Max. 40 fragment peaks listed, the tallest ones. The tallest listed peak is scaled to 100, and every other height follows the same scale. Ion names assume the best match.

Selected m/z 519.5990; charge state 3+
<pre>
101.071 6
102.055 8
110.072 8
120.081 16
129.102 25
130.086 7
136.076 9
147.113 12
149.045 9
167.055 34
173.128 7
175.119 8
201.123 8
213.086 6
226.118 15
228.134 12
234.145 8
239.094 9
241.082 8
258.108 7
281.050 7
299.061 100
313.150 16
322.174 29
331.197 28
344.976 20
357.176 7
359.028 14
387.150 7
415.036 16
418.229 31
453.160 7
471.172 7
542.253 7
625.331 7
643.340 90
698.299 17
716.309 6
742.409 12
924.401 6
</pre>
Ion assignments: 101.071: Q immonium, 102.055: E immonium, 129.102: y_1-H2O, 130.086: y_1-NH3, 147.113: y_1, 173.128: TV-CO internal, 201.123: TV internal, 226.118: PQ internal, 228.134: b_2, 234.145: y_2, 258.108: QE internal, 313.150: PQS internal, 322.174: y_6 2+, 331.197: y_3, 357.176: b_3, 387.150: QEE internal, 418.229: y_4, 625.331: y_6-H2O, 643.340: y_6, 698.299: b_6-H2O, 716.309: b_6, 742.409: y_7
Possible identities:
1. VQEEETVVPQSPSK: 0.99
Chemical formula: C66H109N17O26
Precursor mass error: +1.4 ppm
Matched intensity: 56%
Cleavages seen: 9 of 13
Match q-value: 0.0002
Observed mass: 1555.775 Da
Order not shown by the fragments: V1-Q2, E4-T6, P9-Q10

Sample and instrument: Species of origin: Drosophila melanogaster. Digest: trypsin. Fragmentation was carried out by HCD, with Q Exactive as the instrument.